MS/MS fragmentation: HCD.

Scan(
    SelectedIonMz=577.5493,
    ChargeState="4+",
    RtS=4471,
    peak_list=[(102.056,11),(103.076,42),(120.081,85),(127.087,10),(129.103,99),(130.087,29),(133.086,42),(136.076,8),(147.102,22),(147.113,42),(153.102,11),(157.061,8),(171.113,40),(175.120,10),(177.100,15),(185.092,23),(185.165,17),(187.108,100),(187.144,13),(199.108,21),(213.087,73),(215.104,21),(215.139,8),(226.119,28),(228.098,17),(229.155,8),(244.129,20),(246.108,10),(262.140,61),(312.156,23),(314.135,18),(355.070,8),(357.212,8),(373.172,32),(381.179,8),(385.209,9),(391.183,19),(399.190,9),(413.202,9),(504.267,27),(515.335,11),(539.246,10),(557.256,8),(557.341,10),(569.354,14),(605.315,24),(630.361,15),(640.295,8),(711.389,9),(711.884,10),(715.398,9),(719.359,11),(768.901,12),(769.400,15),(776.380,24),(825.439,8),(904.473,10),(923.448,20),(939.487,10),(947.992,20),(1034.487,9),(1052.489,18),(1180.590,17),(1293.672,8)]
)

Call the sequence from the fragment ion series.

A precursor at m/z 577.5493 with charge 4+ means a neutral mass of 2306.168 Da.

y series, read from the C-terminus, beginning at water plus a proton (19.018):
y1 147.113: +128.095 = K
y2 262.140: +115.027 = D
y3 391.183: +129.043 = E
y4 504.267: +113.084 = L/I
y5 605.315: +101.048 = T
y6 719.359: +114.044 = N
y7 776.380: +57.021 = G
y8 923.448: +147.068 = F
y9 1052.489: +129.041 = E
y10 1180.590: +128.101 = K
y11 1293.672: +113.082 = L/I
What remains between the final y ion and the whole peptide (MH+)? 1013.50 = a gap, not read here

In the b series, reading runs from the N-terminus and begins at a proton (1.007):
b2 199.108: +198.101 = a gap consistent with P + T
b3 314.135: +115.027 = D
b4 413.202: +99.067 = V

From b 413.202, y 1293.672 and the neutral mass: 601.31 = a gap, not read here

Sequence with mass gaps: {198.101}DV{601.31}LKEFGNTLEDK. Leu and Ile weigh the same, so both are written L.

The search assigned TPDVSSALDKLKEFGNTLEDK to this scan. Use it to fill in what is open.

- TP: calculated 198.100, observed 198.101
- SSALDK: calculated 601.307, observed 601.31
Peptide mass: 2306.164 Da (calculated).

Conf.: 99%
Labelled peaks: imm(E) (102.056), imm(F) (120.081), y1-H2O (129.103), y1-NH3 (130.087), y1 (147.113), a2 (171.113), internal PD-CO (185.092), internal VS (187.108), internal TL-CO (187.144), b2 (199.108), internal PD (213.087), internal DV (215.104), internal TL (215.139), internal SSA-H2O (228.098), y2-H2O (244.129), internal SSA (246.108), y2 (262.140), internal PDV (312.156), b3 (314.135), internal LDK (357.212), y3-H2O (373.172), a4 (385.209), y3 (391.183), internal PDVS (399.190), b4 (413.202), y4 (504.267), internal PDVSSA (557.256), y5 (605.315), b7-H2O (640.295), y12(2+) (711.389), y12(2+) 13C (711.884), y6 (719.359), y13(2+) (768.901), y13(2+) 13C (769.400), y7 (776.380), y14(2+) (825.439), y16(2+) (904.473), y8 (923.448), y17-NH3(2+) (939.487), y17(2+) (947.992), y9-H2O (1034.487), y9 (1052.489), y10 (1180.590), y11 (1293.672)